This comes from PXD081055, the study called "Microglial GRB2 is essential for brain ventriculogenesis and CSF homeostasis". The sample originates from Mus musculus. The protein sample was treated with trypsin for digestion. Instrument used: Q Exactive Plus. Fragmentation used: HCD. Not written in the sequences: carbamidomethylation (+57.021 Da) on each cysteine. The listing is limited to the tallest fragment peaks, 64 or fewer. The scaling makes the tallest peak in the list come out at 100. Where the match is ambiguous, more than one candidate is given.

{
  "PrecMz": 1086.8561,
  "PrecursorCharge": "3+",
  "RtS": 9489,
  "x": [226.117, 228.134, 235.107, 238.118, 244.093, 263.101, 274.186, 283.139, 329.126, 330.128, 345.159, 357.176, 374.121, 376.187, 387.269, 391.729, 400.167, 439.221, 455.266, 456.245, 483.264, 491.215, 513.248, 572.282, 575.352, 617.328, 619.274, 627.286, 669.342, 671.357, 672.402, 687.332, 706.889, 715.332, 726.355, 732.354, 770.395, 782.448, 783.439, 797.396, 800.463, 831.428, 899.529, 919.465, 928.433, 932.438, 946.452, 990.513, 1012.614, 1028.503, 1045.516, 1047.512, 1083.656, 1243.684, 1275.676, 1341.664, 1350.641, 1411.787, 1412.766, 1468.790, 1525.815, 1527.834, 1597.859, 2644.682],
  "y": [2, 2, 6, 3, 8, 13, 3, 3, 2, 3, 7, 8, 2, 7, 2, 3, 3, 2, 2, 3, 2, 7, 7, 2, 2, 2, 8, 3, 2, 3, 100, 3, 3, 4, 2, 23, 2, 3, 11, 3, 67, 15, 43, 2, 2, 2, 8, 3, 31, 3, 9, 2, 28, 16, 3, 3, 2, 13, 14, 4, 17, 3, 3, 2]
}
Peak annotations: [(226.12, "int(QP)"), (228.13, "int(VQ)"), (235.11, "a2"), (244.09, "int(DQ)"), (263.10, "b2"), (274.19, "y2"), (283.14, "int(AGGP)"), (329.13, "int(PAC)"), (330.13, "int(DVD)"), (345.16, "int(CAL)"), (357.18, "int(LDQ)"), (374.12, "int(EDE)"), (376.19, "b3"), (387.27, "y3"), (391.73, "y7-H2O 2+"), (400.17, "int(PACA)"), (456.25, "int(DQLV)"), (491.22, "b4"), (513.25, "int(PACAL)"), (575.35, "y5"), (619.27, "b5"), (672.40, "y6"), (715.33, "b6-NH3"), (732.35, "b6"), (782.45, "y7-H2O"), (783.44, "y7-NH3"), (800.46, "y7"), (831.43, "b7"), (899.53, "y8"), (919.47, "y18-NH3 2+"), (928.43, "b8-H2O"), (946.45, "b8"), (1012.61, "y9"), (1028.50, "b9-NH3"), (1045.52, "b9"), (1083.66, "y10"), (1243.68, "y11"), (1411.79, "y13"), (1468.79, "y14"), (1525.82, "y15")]
Top hit: DFLDQLVDVDEDEEAGGPACALVQPSTIVR
How sure: 99%
Runners-up: none
Modifications: only the fixed ones
Calculated monoisotopic mass: 3257.5398 Da
Error: +2.0 ppm
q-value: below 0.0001
From protein: RasGAP-activating-like protein 1 (Rasal1, Q9Z268)
Species: Mus musculus
Order not fixed by the main ion series: D1-F2, D10-A15, P18-A19, S26-T27, V29-R30